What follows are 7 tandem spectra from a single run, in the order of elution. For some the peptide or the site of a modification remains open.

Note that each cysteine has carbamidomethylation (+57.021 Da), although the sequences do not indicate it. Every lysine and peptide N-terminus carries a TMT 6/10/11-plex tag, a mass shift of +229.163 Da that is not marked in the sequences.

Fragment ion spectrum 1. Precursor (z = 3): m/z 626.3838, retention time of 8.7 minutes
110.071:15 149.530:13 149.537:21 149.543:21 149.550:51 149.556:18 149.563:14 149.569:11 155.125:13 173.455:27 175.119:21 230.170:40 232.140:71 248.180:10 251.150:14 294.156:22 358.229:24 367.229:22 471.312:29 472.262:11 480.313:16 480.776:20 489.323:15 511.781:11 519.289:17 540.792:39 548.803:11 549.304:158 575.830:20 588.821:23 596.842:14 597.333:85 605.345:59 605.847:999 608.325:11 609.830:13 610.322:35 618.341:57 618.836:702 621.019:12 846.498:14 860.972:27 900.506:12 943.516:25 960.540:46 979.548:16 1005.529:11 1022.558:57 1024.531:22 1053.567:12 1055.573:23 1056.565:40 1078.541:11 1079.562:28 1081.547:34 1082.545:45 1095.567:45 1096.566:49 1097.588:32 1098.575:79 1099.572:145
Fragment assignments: no assignments
Sequences that fit: no reliable match

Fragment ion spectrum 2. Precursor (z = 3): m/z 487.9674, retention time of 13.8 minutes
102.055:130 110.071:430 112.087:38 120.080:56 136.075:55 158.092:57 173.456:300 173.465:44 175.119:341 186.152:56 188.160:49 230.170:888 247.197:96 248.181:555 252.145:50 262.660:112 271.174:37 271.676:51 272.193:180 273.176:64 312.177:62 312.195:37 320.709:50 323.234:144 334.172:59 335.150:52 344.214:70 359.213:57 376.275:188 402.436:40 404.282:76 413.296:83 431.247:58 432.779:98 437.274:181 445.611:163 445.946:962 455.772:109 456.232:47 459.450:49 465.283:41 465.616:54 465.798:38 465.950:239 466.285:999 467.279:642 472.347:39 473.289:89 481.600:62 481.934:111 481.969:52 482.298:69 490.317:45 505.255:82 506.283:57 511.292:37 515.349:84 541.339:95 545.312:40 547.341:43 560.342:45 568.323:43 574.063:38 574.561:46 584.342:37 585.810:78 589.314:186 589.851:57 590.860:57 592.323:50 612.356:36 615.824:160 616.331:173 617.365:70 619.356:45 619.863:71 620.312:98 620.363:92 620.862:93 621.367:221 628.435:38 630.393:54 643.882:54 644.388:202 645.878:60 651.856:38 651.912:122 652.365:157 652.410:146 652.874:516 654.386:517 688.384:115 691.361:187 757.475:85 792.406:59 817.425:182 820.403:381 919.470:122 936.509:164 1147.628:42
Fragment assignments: 230.17 [whole tag]; 175.12 [y1]; 644.39 [b8++]; 589.31 [b4]; 817.43 [b6]; 323.23 [y3++]; 102.06 [immonium E]; 688.38 [b5]; 757.48 [y4-NH3]; 515.35 [y2-NH3]; 344.21 [b1]; 431.25 [b2]; 158.09 [y1-NH3]; 628.44 [y3-NH3]; 112.09 [immonium R-NH3]; 465.80 [y6++]
Sequences that fit:
#1 NSTGVEIKR (0.75)

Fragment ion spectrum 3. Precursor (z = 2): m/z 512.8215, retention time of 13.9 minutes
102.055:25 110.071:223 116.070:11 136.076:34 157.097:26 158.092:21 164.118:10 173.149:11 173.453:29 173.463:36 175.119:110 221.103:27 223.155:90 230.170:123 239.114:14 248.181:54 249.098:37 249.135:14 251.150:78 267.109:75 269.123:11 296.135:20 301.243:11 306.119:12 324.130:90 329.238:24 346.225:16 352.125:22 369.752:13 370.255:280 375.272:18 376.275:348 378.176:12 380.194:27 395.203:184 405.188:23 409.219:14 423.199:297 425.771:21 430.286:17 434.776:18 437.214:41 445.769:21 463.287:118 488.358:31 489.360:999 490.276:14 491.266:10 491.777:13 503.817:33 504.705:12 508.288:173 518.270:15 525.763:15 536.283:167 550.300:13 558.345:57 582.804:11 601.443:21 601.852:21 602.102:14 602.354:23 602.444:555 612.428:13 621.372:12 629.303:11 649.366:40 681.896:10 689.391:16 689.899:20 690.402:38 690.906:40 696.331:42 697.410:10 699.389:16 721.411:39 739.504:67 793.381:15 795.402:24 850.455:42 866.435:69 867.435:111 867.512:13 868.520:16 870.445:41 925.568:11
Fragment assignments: no assignments
Sequences that fit: unassigned

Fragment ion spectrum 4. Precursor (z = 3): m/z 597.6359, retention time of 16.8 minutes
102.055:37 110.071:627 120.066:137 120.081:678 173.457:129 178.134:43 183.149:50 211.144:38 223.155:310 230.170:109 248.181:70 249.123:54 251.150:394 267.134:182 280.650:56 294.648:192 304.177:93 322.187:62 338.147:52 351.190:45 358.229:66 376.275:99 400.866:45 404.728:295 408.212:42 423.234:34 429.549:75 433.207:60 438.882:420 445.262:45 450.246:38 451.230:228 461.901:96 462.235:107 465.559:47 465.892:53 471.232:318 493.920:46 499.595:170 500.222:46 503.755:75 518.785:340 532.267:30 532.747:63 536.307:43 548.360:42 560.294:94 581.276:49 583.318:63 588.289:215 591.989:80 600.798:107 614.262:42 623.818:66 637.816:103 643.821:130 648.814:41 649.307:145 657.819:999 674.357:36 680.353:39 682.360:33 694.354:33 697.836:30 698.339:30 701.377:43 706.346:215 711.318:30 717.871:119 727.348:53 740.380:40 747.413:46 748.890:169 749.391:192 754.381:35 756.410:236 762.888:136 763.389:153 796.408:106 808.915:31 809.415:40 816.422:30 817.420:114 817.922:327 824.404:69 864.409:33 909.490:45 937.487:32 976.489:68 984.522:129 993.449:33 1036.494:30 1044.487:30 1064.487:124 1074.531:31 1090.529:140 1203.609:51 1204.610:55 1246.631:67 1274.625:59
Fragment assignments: no assignments
Sequences that fit: no confident match

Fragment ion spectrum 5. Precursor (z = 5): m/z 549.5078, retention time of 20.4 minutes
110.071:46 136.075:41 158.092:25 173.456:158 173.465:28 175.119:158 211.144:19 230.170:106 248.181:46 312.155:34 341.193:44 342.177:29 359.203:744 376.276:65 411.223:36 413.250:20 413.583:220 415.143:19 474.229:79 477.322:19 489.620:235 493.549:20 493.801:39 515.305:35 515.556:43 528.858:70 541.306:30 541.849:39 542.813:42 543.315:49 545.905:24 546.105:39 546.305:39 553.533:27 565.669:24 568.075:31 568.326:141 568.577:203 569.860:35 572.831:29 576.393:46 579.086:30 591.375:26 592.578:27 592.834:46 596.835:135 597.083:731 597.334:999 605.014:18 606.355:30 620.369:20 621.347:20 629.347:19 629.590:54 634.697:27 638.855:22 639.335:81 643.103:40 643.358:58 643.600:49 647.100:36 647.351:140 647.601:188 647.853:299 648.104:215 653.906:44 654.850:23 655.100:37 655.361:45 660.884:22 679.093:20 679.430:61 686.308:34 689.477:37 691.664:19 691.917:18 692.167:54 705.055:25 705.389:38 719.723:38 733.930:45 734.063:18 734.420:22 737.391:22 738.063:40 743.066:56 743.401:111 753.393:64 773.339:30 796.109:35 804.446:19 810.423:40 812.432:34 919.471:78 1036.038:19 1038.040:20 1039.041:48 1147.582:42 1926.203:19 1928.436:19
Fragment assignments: no assignments
Sequences that fit: none found

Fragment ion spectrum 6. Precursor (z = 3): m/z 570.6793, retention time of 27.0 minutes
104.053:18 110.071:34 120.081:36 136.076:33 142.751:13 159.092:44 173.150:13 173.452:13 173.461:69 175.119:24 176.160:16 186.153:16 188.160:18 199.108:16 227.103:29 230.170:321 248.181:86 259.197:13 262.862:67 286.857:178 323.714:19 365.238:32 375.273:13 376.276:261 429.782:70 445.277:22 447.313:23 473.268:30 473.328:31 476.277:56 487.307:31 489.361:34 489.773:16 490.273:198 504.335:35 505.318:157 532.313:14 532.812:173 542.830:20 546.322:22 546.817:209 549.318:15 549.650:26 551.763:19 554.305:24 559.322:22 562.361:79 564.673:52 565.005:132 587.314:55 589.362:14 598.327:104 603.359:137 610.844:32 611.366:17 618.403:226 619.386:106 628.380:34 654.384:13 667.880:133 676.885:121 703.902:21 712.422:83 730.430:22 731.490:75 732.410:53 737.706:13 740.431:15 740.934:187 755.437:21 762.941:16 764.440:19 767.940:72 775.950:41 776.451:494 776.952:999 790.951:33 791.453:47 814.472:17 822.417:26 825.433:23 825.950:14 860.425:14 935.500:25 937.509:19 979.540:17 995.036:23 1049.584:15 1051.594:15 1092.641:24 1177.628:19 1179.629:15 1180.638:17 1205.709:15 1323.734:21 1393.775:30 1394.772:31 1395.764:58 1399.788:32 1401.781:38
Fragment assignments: 230.17 [whole tag]; 376.28 [y1]; 618.40 [y3]; 505.32 [y2]; 565.01 [precursor-NH3+++]; 731.49 [y4]; 564.67 [precursor-H2O+++]; 120.08 [immonium F]; 136.08 [immonium Y]; 487.31 [y2-H2O]; 1092.64 [b8]; 979.54 [b7]; 1205.71 [b9]; 549.32 [b3]
Sequences that fit:
#1 FATIYGPLLEK (0.55)

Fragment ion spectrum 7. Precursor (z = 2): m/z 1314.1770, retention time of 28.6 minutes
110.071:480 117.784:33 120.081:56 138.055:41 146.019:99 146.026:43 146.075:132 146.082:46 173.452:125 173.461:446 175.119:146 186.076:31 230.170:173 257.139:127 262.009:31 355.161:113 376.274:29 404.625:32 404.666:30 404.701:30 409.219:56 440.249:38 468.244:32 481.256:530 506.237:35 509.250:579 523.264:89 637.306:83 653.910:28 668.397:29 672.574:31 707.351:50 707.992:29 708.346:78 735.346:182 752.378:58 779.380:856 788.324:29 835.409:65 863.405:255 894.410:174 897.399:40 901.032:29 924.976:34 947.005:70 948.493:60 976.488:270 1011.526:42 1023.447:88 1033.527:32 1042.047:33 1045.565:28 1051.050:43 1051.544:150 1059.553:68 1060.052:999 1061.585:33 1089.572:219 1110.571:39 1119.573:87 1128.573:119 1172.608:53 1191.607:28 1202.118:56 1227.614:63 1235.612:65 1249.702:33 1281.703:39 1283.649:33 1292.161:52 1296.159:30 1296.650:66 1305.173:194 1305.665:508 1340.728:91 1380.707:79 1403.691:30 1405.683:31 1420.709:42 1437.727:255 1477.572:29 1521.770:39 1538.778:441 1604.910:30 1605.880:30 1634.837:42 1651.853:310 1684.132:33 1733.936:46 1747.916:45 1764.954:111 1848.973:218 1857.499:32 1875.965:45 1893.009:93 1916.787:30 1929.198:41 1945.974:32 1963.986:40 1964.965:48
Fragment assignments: no assignments
Sequences that fit: no confident match

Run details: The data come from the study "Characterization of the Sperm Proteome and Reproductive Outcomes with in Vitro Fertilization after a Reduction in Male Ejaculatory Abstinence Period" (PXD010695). This one is from Homo sapiens. The sample: material: sperm from semen; clinical group: normal. The proteins underwent trypsin digestion. Mass spectrometer Orbitrap Fusion, fragmentation HCD.